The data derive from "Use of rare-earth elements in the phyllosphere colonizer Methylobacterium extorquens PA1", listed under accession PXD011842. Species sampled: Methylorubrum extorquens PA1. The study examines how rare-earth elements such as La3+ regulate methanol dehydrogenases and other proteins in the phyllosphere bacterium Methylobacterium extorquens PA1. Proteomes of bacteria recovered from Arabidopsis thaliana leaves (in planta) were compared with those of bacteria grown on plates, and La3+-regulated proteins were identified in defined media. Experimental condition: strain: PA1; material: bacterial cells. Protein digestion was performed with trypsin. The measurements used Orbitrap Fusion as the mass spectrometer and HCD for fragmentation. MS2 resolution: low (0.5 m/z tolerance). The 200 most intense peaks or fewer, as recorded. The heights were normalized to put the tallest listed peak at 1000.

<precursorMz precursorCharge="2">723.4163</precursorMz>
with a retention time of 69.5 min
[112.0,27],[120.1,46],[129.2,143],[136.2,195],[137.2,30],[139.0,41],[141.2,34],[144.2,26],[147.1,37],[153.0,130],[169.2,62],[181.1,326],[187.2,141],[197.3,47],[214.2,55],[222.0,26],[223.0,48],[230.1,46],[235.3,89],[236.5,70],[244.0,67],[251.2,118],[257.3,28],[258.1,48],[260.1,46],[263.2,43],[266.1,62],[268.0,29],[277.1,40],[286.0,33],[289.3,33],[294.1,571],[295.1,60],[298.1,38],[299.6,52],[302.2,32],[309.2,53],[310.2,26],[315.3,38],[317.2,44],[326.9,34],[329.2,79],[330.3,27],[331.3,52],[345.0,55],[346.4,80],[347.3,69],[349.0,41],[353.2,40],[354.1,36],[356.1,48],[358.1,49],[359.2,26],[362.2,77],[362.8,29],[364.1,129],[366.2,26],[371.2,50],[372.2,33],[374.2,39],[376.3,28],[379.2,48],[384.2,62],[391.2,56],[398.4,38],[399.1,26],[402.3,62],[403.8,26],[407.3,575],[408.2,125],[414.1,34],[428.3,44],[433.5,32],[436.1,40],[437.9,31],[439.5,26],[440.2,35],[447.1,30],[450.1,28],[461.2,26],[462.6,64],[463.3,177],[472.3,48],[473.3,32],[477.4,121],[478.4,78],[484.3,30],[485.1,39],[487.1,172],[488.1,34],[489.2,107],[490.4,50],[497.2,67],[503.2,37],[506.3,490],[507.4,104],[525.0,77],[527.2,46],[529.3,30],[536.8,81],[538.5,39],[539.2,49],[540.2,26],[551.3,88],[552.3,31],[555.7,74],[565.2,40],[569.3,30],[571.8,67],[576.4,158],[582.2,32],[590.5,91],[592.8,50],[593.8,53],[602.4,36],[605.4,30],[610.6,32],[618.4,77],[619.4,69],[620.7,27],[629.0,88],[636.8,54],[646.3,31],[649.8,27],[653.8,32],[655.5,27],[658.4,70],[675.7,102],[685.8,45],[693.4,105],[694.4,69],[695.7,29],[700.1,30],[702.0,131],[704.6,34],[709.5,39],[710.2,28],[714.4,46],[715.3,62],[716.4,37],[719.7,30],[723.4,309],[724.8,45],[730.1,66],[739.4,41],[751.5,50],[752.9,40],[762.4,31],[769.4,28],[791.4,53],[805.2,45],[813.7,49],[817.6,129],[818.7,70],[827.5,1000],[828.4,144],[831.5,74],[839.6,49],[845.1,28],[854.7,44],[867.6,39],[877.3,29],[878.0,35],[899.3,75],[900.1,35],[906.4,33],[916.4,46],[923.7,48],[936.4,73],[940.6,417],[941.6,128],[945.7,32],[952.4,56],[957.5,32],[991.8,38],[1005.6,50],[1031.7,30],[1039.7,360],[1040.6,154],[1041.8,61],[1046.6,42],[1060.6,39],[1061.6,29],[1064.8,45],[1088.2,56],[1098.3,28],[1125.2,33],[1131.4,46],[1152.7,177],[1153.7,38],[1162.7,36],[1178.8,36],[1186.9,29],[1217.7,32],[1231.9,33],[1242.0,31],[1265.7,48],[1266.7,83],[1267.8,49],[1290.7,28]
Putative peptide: (carb)-HLLVIPAGDNVVR [0.90]
PTMs: carbamylation on the N-terminus
Formula: C64H108N20O18
Mass error: +2.1 ppm
Intensity explained: 34%
Species: Methylorubrum extorquens
Observed mass: 1444.818 Da
Labelled peaks: 827.5 y8 | 407.3 b3 | 294.1 b2 | 506.3 b4 | 940.6 y9 | 1039.7 y10 | 181.1 b1 | 1152.7 y11 | 487.1 y4 | 1040.6 y10 iso1 | 828.4 y8 iso1 | 153.0 a1 | 941.6 y9 iso1 | 408.2 b3 iso1 | 507.4 b4 iso1 | 379.2 a3 | 1153.7 y11 iso1 | 488.1 y4 iso1